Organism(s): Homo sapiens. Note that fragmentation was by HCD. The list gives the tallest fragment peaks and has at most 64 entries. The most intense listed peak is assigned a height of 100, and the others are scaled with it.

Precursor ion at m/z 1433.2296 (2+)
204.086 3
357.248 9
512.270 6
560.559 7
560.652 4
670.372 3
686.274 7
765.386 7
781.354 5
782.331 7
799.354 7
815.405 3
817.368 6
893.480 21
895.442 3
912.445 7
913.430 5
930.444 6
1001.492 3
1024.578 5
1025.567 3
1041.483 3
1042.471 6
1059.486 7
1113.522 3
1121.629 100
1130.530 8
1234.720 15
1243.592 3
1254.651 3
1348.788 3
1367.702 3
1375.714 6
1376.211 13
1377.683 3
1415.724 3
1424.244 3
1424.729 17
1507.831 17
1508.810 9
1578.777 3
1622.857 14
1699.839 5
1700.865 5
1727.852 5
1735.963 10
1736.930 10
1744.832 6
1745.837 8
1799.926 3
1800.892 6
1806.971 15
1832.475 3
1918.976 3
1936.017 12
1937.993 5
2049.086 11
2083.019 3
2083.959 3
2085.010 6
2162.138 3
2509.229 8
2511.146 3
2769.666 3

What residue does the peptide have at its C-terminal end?
Leucine or isoleucine, i.e. L/I.

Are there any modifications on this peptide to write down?
Yes; carbamidomethylation on C15.

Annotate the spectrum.
y3 +KPL at 357.25; y6 +PTD at 670.37; y9 +PTR at 1024.58; y10 +P at 1121.63; y11 +L at 1234.72; y13 +C[Carbamidomethyl]I at 1507.83; y14 +D at 1622.86; y15 +L at 1735.96; y16 +A at 1806.97; y17 +E at 1936.02; y18 +L at 2049.09; y23²⁺ at 1254.65; y26²⁺ +GNA at 1375.71; b9 at 817.37; b10 +L at 930.44; b11 +E at 1059.49; b12 +A at 1130.53; b13 +L at 1243.59; b17 at 1744.83; b24 at 2509.23; b26²⁺ +KP at 1367.70; y17-NH3 at 1918.98; b8-H2O at 686.27; b9-H2O at 799.35; b10-H2O at 912.45; b10-NH3 at 913.43; b11-H2O at 1041.48; b11-NH3 at 1042.47; b12-NH3 at 1113.52; p-H2O²⁺ at 1424.24; p-NH3²⁺ at 1424.73; y26²⁺ 13C at 1376.21; b17 13C at 1745.84

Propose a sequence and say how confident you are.
DGNASGTTLLEALDC[Carbamidomethyl]ILPPTRPTDKPL [probable]

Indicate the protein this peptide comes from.
Elongation factor 1-alpha 1 (EEF1A1, P68104), residues 220 to 246 (shared; other genes: 1).